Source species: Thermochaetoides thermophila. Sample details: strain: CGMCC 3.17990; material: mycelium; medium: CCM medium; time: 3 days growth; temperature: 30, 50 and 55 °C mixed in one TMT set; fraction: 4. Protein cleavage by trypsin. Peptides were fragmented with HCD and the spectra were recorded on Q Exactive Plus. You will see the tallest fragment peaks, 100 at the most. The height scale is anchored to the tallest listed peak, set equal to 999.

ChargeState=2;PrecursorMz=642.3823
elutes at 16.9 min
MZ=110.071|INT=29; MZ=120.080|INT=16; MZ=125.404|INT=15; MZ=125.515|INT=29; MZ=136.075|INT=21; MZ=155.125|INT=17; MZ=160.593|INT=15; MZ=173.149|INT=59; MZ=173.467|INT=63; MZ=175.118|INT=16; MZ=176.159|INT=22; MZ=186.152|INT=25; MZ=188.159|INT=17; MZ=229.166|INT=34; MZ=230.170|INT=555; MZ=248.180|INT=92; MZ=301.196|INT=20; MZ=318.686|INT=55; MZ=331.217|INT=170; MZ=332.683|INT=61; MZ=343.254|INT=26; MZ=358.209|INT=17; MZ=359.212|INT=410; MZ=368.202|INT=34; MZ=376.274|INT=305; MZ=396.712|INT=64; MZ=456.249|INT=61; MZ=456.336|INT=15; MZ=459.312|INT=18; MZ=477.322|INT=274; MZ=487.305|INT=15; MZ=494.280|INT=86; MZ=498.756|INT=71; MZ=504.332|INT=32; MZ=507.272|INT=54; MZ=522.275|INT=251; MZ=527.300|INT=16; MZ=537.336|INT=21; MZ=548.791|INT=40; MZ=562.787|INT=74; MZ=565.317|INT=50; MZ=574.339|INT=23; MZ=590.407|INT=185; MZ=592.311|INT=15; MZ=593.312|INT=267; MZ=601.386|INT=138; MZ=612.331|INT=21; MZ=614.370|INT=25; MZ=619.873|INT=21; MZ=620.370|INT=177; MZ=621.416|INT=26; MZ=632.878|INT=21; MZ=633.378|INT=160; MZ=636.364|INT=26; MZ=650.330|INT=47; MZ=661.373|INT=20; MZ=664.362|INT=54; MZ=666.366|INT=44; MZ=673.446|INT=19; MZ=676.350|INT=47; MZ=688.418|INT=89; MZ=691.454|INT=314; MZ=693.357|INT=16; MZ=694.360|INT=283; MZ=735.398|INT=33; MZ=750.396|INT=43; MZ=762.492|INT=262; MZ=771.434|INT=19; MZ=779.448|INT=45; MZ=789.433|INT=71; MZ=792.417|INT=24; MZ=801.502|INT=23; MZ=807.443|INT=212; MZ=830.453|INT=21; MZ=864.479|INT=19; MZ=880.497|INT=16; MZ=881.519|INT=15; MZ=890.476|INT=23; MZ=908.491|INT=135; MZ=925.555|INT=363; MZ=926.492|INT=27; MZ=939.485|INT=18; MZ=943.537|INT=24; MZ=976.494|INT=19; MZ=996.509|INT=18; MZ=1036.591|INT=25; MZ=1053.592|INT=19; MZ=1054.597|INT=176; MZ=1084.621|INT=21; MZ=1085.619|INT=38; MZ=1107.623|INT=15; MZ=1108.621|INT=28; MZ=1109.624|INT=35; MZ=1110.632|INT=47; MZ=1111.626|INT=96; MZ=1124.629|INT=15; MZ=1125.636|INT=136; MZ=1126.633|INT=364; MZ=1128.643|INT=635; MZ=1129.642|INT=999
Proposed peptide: [+229.1629]-EYATLTK[+229.1629] [99%]
Mods: a TMT 6/10/11-plex tag on the N-terminus and a TMT 6/10/11-plex tag on K7; Molecular formula: C53[13C]8H100N10[15N]2O17; Precursor error: -3.0 ppm; Matched intensity: 49%; Backbone bonds with an ion: 6 of 6; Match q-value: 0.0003; Protein: Sterol 24-C-methyltransferase (CTHT_0006340, G0RYD9); Position in protein: 77-83; Protein's organism: Chaetomium thermophilum; Order taken from the database: none
Annotation:
* 376.274 = y1+
* 477.322 = y2+
* 590.407 = y3+
* 691.454 = y4+
* 762.492 = y5+
* 925.555 = y6+
* 359.212 = b1+
* 522.275 = b2+
* 593.312 = b3+
* 694.360 = b4+
* 807.443 = b5+
* 908.491 = b6+
* 459.312 = y2-H2O+
* 673.446 = y4-H2O+
* 676.350 = b4-H2O+
* 789.433 = b5-H2O+
* 890.476 = b6-H2O+
* 331.217 = a1+
* 494.280 = a2+
* 565.317 = a3+
* 666.366 = a4+
* 779.448 = a5+
* 880.497 = a6+
* 633.378 = parent-H2O++
* 136.075 = imm Y
* 230.170 = whole tag